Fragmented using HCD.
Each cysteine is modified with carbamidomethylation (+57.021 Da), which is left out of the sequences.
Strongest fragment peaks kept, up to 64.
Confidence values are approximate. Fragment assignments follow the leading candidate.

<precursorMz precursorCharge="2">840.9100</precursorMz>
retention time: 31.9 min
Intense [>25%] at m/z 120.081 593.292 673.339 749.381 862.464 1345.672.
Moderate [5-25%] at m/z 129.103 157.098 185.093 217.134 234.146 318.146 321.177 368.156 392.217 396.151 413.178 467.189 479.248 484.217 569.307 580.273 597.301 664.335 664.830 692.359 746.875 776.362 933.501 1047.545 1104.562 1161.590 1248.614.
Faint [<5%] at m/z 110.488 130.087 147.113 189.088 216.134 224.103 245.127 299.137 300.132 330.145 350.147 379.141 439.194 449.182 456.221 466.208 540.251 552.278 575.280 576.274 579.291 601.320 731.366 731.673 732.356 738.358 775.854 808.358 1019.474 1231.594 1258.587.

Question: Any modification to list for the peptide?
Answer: No reportable modification.

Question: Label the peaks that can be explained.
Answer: 147.11 (y1 +K), 234.15 (y2 +S), 321.18 (y3 +S), 392.22 (y4 +A), 479.25 (y5 +S), 593.29 (y6 +N), 692.36 (y7 +V), 749.38 (y8 +G), 862.46 (y9 +I), 933.50 (y10 +A), 1047.55 (y11 +N), 1104.56 (y12 +G), 1161.59 (y13 +G), 1248.61 (y14 +S), 1345.67 (y15 +P), 673.34 (y15++), 746.88 (y16++ +F), 189.09 (b2 +TS), 129.10 (y1-H2O), 130.09 (y1-NH3), 216.13 (y2-H2O), 575.28 (y6-H2O), 731.37 (y8-H2O), 732.36 (y8-NH3), 1231.59 (y14-NH3), 664.34 (y15-H2O++), 664.83 (y15-NH3++), 738.36 (y16-NH3++), 318.15 (b3-H2O), 157.10 (internal-GV), 185.09 (internal-PS), 217.13 (internal-FP-CO), 245.13 (internal-FP), 299.14 (internal-PSGG), 300.13 (internal-GGNA), 413.18 (internal-PSGGN), 484.22 (internal-PSGGNA), 120.08 (imm F)

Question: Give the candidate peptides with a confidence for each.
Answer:
* TSFPSGGNAIGVNSASSK - very likely, 90%